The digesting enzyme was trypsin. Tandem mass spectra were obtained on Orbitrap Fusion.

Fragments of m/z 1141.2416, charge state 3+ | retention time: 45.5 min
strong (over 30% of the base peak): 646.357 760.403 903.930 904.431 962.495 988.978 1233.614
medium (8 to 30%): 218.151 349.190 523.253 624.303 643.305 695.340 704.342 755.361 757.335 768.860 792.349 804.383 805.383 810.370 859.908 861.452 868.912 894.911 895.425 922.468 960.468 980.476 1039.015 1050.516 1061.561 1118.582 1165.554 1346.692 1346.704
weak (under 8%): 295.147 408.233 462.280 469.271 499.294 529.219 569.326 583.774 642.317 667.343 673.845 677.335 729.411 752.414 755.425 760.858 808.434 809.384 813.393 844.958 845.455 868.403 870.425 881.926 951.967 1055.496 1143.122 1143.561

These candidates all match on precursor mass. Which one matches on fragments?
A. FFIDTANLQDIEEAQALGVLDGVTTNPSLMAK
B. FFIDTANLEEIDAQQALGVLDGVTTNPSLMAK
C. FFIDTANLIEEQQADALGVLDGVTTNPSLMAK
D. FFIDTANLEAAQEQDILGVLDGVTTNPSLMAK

Which one? A, FFIDTANLQDIEEAQALGVLDGVTTNPSLMAK.

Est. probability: 0.99
Peaks accounted for:
218.151 y2
295.147 b2
349.190 y3
408.233 b3
462.280 y4
523.253 b4
624.303 b5
646.357 y6
667.343 a6
673.845 y13²⁺
677.335 b6-H2O
695.340 b6
760.403 y7
792.349 b7-NH3
808.434 y16²⁺
809.384 b7
861.452 y8
922.468 b8
962.495 y9
1050.516 b9
1061.561 y10
1118.582 y11
1165.554 b10
1233.614 y12
1346.704 y13